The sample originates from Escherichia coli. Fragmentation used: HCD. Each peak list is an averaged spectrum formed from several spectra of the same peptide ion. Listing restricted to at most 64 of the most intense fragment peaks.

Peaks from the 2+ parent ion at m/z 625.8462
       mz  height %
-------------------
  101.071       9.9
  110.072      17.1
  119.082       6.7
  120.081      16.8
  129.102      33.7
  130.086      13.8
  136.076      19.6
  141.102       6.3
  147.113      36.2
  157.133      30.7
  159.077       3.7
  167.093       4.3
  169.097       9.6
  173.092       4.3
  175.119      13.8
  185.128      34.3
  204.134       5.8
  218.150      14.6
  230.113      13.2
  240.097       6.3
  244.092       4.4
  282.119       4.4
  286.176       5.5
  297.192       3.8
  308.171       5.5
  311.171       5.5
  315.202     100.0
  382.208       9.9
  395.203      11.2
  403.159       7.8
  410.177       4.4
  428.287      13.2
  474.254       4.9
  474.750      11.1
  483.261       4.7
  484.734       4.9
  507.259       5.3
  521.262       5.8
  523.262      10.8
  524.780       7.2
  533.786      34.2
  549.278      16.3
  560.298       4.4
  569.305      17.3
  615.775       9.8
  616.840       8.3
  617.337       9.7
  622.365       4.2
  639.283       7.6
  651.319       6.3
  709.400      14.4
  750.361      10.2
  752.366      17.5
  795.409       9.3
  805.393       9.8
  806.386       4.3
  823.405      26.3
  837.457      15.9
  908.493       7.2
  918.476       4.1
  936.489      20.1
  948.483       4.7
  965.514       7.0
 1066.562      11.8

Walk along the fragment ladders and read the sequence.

Precursor m/z 625.8462, charge 2+, neutral mass 1249.678 Da.

y fragments, read from the C-terminus, starting with one water and one proton (19.018):
y1 147.113: +128.095 = K
y2 218.150: +71.037 = A
y3 315.202: +97.052 = P
y4 428.287: +113.085 = L/I
y(n) 622.365: +194.078 = possibly G + H (order not shown)
y(n) 709.400: +87.035 = S
y(n) 837.457: +128.057 = Q
y(n) 965.514: +128.057 = Q
y(n) 1066.562: +101.048 = T
From the final y ion to the whole peptide (MH+): 184.12 = possibly A + L/I (order not shown)

b ladder from the N-terminus, baseline proton = 1.007:
b2 185.128: +184.121 = possibly A + L/I (order not shown)
b3 286.176: +101.048 = T
b(n) 823.405: +537.229 = unidentified residues
b(n) 936.489: +113.084 = L/I
Going from the last b ion to the whole peptide (MH+ minus water): 296.19 = unidentified residues

These singly charged ions give only part of the sequence: [gap 184.121]TQQS[gap 194.078]LPAK. Leu and Ile weigh the same, so both are written L.

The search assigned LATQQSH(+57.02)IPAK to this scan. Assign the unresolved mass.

184.121 = LA (calculated 184.121)
194.078 = H(+57.02) (calculated 194.080)
Whole peptide: calculated 1249.678 Da, measured 1249.678.

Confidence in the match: 99%
Assignments:
- 101.071: imm. Q
- 110.072: imm. H
- 129.102: y1-H2O
- 130.086: y1-NH3
- 141.102: internal PA-CO
- 147.113: y1
- 157.133: a2
- 169.097: internal PA
- 173.092: internal AT
- 185.128: b2
- 218.150: y2
- 230.113: internal TQ
- 282.119: internal SH(+57.02)
- 286.176: b3
- 297.192: y3-H2O
- 308.171: internal H(+57.02)I
- 315.202: y3
- 395.203: internal SH(+57.02)I
- 410.177: internal QSH(+57.02)
- 428.287: y4
- 474.254: y8-H2O++
- 474.750: y8-NH3++
- 483.261: y8++
- 523.262: internal QSH(+57.02)I
- 524.780: y9-H2O++
- 533.786: y9++
- 560.298: y10-H2O++
- 569.305: y10++
- 616.840: parent-H2O++
- 617.337: parent-NH3++
- 622.365: y5
- 709.400: y6
- 795.409: a7
- 805.393: b7-H2O
- 806.386: b7-NH3
- 823.405: b7
- 837.457: y7
- 908.493: a8
- 918.476: b8-H2O
- 936.489: b8
- 948.483: y8-NH3
- 965.514: y8
- 1066.562: y9